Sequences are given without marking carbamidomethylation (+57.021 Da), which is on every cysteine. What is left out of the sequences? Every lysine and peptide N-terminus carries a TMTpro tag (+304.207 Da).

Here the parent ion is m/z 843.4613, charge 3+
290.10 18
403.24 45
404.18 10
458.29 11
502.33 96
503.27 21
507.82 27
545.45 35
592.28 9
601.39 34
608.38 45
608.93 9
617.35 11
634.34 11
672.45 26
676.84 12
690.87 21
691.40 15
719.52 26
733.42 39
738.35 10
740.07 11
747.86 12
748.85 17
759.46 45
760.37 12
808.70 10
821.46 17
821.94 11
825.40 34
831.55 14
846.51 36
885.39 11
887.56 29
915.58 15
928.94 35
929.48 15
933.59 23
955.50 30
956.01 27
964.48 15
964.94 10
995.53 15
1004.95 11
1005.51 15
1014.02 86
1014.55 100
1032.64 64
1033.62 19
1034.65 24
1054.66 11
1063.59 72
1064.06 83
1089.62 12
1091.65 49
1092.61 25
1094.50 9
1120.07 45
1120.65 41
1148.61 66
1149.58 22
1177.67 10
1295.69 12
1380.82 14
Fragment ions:
y4	502.33
b18(2+)	1014.02
b19(2+)	1064.06
y11	1148.61
b7	1032.64
y10	1091.65
y7	759.46
b20(2+)	1120.07
y3	403.24
b4	733.42
b5	846.51
b8(2+)	545.45
b16(2+)	928.94
y5	601.39
b17-H2O(2+)	955.50
y8	887.56
y6	672.45
b12(2+)	719.52
y10 isotope	1092.61
y9	1034.65
b6	933.59
y11 isotope	1149.58
b11(2+)	690.87
y4 isotope	503.27
b7 isotope	1033.62
y2	290.10
y15(2+)	748.85
b14(2+)	821.46
b17(2+)	964.48
b6-H2O	915.58
b11	1380.82
y12	1295.69
b13(2+)	747.86
b8	1089.62
y13(2+)	676.84
y7 isotope	760.37
b19-H2O(2+)	1054.66
b10(2+) or b3-NH3	617.35
b15(2+)	885.39
y15-H2O(2+)	740.07
b3	634.34
y3 isotope	404.18
b21(2+)	1177.67
Sequence: LDTVLSVGSGFGGFQSAVVLDR
Conf.: very strong, 99%
Formula: C107[13C]7H183N27[15N]2O35 | Monoisotopic mass: 2527.3607 Da | Mass error: +0.5 ppm | Cleavages seen: 19 of 21 | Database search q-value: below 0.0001 | From protein: Polyketide beta-ketoacyl synthase (KY5_6669c, A0A291QJI6) | Residues the ladder does not order: L1-T3

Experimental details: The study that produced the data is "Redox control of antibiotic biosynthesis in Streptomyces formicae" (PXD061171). The biological source of the sample is Streptomyces formicae. The sample: material: whole-cell biomass; medium: SFM agar; time: 5 days growth. Proteins were digested with trypsin. Fragmentation by CID; spectra measured on Orbitrap Eclipse. The fragment scans are low resolution (about ±0.5 m/z).